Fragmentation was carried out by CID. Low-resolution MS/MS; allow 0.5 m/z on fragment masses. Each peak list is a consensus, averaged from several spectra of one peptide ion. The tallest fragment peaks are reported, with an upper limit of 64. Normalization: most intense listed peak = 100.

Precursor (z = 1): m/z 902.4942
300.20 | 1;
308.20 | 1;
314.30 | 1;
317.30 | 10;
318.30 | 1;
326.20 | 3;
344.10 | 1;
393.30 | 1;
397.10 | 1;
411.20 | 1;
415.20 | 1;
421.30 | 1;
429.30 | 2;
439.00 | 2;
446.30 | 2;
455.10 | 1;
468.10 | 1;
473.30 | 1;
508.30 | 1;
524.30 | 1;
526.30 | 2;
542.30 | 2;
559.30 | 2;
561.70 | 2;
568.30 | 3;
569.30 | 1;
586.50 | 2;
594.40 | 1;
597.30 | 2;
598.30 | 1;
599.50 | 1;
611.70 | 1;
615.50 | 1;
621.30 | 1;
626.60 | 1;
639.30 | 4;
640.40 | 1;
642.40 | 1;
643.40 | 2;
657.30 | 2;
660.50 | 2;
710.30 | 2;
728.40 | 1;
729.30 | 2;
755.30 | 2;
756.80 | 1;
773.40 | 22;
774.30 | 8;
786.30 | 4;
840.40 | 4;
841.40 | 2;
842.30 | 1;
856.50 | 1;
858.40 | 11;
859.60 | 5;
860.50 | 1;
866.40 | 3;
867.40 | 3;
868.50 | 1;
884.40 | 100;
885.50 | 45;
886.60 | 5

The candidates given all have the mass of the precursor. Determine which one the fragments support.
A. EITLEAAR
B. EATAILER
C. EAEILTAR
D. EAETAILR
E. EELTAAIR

A (EITLEAAR).

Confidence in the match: 0.99
Matched peaks:
317.30 y3
568.30 b5-H2O
569.30 b5-H2O M+1
773.40 y7
774.30 y7 M+1
884.40 p-H2O